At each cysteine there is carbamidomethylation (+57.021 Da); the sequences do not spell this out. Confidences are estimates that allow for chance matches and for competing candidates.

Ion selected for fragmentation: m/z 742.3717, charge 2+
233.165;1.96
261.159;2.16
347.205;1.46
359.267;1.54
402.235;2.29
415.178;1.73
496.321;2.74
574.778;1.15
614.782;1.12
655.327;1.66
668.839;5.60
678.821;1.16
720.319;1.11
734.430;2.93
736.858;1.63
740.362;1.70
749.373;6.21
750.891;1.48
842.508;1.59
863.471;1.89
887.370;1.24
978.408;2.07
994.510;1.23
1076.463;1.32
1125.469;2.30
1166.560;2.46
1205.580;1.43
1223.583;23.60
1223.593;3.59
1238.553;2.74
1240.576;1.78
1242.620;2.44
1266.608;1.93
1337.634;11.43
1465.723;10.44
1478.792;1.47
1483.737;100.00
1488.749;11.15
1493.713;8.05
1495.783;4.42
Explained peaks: y3 = 359.267 | y4 = 496.321 | y6 = 734.430 | y7 = 863.471 | y8 = 994.510 | y10 = 1166.560 | y11 = 1223.583 | y12++ = 668.839 | b2 = 261.159 | b8 = 887.370 | b10 = 1125.469 | b11 = 1238.553 | b12 = 1337.634 | y10-H2O++ = 574.778 | y11-H2O = 1205.580 | a2 = 233.165 | parent = 1483.737
Candidate peptides:
1. FLGGDMEHTHLVK 0.99
Modifications: none; Elemental formula: C66H102N18O19S; Share of listed intensity explained: 70%; Backbone bonds with an ion: 11 of 12; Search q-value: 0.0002; Neutral mass: 1482.729 Da; Order not fixed by the main ion series: G4-D5

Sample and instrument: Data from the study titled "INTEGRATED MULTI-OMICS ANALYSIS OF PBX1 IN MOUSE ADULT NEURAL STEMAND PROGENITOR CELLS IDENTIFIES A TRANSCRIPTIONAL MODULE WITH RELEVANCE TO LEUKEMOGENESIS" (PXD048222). Derived from Mus musculus. Cleavage enzyme: trypsin. Data were collected on timsTOF Pro 2. These are deconvoluted peaks, so an ion of higher charge, the precursor included, can appear at its 1+ m/z.